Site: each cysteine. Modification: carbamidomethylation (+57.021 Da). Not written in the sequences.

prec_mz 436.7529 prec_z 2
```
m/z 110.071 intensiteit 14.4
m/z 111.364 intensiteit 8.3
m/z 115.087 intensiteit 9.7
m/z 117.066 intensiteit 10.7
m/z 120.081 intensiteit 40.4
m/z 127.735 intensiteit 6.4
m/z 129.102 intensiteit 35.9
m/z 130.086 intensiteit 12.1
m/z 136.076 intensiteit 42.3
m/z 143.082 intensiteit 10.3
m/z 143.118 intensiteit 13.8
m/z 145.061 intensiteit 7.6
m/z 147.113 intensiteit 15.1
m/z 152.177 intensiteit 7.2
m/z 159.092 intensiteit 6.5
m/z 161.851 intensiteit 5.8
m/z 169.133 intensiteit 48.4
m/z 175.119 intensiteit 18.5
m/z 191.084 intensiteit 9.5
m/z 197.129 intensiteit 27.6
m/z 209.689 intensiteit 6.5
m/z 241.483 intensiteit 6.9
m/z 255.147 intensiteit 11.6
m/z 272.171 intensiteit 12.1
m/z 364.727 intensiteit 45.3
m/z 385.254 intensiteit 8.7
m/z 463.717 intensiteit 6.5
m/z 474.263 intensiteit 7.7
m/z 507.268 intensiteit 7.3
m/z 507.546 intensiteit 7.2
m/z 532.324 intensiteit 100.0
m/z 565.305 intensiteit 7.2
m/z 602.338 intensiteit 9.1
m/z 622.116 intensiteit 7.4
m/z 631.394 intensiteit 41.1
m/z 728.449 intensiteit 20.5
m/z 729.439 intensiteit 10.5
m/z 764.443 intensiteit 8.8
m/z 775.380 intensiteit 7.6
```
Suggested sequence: GSPVFLPR (confidence 99%)
Modifications: none | Calculated monoisotopic mass: 871.4916 Da | Mass error: -0.4 ppm | Matched intensity: 57% | Bond coverage: 6 of 7 | Organism: Homo sapiens | Precursor neutral mass: 871.491 Da | Residues the ladder does not order: G1-S2
Peak labels:
117.066	a2
120.081	imm(F)
145.061	b2
169.133	int PV-CO
175.119	y1
197.129	int PV
255.147	y2-NH3
272.171	y2
364.727	y6^2
385.254	y3
532.324	y4
631.394	y5
728.449	y6

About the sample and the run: Species sampled: Homo sapiens. Recorded for this sample: material: cell lysate affinity pull-down. Digestion protease: trypsin. The instrument was Q Exactive Plus, and the fragmentation method was HCD.